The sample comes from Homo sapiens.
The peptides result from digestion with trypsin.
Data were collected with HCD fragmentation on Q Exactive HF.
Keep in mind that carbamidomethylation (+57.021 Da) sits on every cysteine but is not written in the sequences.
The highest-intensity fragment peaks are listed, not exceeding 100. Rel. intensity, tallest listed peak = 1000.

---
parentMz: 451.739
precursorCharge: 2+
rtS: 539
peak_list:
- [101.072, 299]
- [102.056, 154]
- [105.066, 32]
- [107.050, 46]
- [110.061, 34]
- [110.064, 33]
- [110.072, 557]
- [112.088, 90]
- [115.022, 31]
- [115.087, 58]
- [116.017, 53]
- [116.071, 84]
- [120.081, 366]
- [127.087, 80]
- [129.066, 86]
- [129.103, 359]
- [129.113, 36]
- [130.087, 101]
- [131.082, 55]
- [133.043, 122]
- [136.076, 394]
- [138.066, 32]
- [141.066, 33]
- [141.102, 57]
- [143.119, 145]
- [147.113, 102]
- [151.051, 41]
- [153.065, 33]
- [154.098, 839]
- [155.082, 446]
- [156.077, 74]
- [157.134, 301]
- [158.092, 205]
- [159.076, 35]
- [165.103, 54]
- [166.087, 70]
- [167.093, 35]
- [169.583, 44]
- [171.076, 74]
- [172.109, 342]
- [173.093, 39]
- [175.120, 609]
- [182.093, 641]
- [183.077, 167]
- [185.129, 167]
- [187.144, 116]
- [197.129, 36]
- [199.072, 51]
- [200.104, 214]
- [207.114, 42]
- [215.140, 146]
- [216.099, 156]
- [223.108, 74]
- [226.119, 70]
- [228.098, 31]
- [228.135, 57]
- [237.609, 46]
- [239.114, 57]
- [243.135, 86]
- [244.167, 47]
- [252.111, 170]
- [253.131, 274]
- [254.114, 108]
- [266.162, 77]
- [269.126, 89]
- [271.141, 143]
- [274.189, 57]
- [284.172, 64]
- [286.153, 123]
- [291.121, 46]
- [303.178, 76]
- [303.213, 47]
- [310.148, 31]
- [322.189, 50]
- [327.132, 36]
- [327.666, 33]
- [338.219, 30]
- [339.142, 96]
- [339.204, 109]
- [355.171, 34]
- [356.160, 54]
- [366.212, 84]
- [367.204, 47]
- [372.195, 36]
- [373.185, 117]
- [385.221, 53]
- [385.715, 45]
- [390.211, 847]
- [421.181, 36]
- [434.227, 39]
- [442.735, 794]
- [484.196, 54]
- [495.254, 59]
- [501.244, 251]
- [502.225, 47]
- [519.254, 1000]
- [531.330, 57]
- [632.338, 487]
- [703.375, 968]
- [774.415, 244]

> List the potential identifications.
QAALESQR (confidence 99%)

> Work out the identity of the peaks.
m/z 519.254: y4
m/z 703.375: y6
m/z 390.211: y3
m/z 442.735: parent-H2O(2+)
m/z 182.093: b2-H2O
m/z 175.120: y1
m/z 632.338: y5
m/z 172.109: a2
m/z 157.134: internal-AL-CO
m/z 101.072: a1
m/z 253.131: b3-H2O
m/z 501.244: y4-H2O
m/z 774.415: y7
m/z 200.104: b2
m/z 158.092: y1-NH3
m/z 183.077: b2-NH3
m/z 185.129: internal-AL
m/z 216.099: internal-SQ
m/z 102.056: E immonium
m/z 215.140: internal-LE-CO
m/z 271.141: b3
m/z 286.153: y2-NH3
m/z 373.185: y3-NH3
m/z 254.114: b3-NH3
m/z 112.088: R-NH3 immonium
m/z 243.135: internal-LE
m/z 366.212: b4-H2O
m/z 303.178: y2
m/z 495.254: b5-H2O
m/z 502.225: y4-NH3
m/z 129.113: R immonium

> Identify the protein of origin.
Rabenosyn-5 (RBSN, Q9H1K0), residues 402 to 409.

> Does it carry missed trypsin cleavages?
It has none.